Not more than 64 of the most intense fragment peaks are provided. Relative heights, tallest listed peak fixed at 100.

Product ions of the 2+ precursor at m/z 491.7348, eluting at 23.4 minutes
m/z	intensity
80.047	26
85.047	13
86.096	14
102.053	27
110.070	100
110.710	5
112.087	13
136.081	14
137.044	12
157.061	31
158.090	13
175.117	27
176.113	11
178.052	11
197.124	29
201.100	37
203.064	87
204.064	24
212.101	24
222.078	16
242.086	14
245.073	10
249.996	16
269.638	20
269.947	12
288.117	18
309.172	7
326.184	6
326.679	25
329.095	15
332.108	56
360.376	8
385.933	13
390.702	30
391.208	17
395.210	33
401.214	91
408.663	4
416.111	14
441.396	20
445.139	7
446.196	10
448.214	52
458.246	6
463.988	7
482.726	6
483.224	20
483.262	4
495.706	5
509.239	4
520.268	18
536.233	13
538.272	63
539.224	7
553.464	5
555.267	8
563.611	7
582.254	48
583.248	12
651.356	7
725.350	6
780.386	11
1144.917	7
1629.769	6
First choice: SDELHPER
Conf.: 99%
Competing matches: none close
Formula: C40H63N13O16; Error: +3.5 ppm; Share of listed intensity explained: 54%; Bonds covered: 6 of 7; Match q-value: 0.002; Peptide ends: one end was not made by the enzyme; Stretches of unproven order: P6-E7
Assigned peaks:
86.10 → immonium L/I
102.05 → immonium E
110.07 → immonium H
112.09 → immonium R-NH3
158.09 → y1-NH3
175.12 → y1
203.06 → b2
269.64 → y4^2+
326.18 → y5^2+
332.11 → b3
390.70 → y6^2+
401.21 → y3
448.21 → y7^2+
482.73 → p-H2O^2+
483.22 → p-NH3^2+
520.27 → y4-H2O
538.27 → y4
582.25 → b5
651.36 → y5
780.39 → y6

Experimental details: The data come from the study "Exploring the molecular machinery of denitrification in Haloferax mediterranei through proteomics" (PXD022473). The sample was obtained from Haloferax mediterranei ATCC 33500. Experimental condition: strain: R-4 (ATCC 33500); material: membrane fraction (detergent micelles); genotype: wild type; treatment: anaerobic with 50 mM nitrate (denitrifying); time: 6 days anaerobic incubation; medium: 20% salt water with 0.5% yeast extract; extract: Triton X-100 solubilised membrane proteins; method: reversed-phase peptide LC, positive ESI QTOF, Auto MS/MS. Cleaved with trypsin. The experiment used CID for fragmentation.